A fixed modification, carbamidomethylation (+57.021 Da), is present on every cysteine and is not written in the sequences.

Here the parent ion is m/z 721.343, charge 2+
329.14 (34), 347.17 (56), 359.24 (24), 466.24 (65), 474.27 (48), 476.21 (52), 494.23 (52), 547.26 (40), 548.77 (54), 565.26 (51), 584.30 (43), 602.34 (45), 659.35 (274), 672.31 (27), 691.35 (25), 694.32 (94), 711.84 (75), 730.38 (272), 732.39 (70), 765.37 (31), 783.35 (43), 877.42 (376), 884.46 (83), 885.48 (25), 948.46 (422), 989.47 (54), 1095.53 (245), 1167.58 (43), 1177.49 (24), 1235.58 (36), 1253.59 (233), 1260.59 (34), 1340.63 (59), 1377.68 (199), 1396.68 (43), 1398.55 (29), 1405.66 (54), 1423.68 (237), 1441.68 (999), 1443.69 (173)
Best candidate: TSSAFAM(+15.99)AGQDALR
Chance of being right: 99%
Formula: C59H96N18O22S
Matched intensity: 67%
Bonds covered: 9 of 13
Measured neutral mass: 1440.671 Da
Fragment assignments:
359.24 y(3)
474.27 y(4)
659.35 y(6)
730.38 y(7)
877.42 y(8)
948.46 y(9)
1095.53 y(10)
1253.59 y(12)
1340.63 y(13)
494.23 b(5)
565.26 b(6)
884.46 y(9)-64
1235.58 y(12)-18
329.14 b(4)-18
476.21 b(5)-18
1441.68 precursor

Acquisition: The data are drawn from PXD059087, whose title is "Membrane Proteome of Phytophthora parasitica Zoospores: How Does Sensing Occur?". The biological source of the sample is Phytophthora nicotianae. Enzyme used for proteolysis: trypsin. Measured on timsTOF Pro.